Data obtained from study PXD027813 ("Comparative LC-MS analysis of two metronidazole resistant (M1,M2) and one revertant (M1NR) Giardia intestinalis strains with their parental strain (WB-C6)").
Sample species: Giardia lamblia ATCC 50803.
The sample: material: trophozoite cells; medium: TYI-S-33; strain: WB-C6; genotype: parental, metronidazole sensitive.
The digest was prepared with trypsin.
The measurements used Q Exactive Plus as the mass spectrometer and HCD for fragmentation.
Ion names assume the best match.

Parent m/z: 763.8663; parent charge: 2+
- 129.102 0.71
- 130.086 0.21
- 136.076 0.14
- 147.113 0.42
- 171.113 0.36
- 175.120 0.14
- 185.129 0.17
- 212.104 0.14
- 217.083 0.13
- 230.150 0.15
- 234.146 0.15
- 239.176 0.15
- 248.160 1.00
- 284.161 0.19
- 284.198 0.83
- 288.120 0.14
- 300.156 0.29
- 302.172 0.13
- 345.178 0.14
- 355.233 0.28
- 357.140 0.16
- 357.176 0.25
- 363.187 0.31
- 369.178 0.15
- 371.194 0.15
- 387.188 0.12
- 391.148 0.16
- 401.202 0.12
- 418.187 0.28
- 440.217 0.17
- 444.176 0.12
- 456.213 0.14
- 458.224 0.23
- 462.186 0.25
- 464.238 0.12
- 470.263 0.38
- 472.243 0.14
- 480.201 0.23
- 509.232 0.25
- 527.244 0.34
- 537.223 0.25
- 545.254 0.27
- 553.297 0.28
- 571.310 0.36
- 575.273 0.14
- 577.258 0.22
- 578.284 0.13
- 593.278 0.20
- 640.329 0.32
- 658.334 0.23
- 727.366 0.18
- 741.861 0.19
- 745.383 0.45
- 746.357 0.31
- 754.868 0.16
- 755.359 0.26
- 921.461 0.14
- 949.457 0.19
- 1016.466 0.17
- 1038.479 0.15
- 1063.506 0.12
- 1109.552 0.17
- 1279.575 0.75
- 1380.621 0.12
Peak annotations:
147.113,y1 +K
248.160,y2 +T
363.187,y3 +D
464.238,y4 +T
578.284,y5 +N
1109.552,y10
418.187,b3 +TC(cam)R
949.457,b8
1063.506,b9 +N
1279.575,b11 +TD
1380.621,b12 +T
129.102,y1-H2O
130.086,y1-NH3
230.150,y2-H2O
345.178,y3-H2O
921.461,a8
754.868,precursor-H2O++
755.359,precursor-NH3++
136.076,imm(Y)
Rank 1: TC(cam)RPGYTINTDTK, probability 0.50; alternatively TC(cam)RPGYTLNTDTK, probability 0.50
These differ only by I and L, which have the same mass.
Precursor neutral mass: 1525.718 Da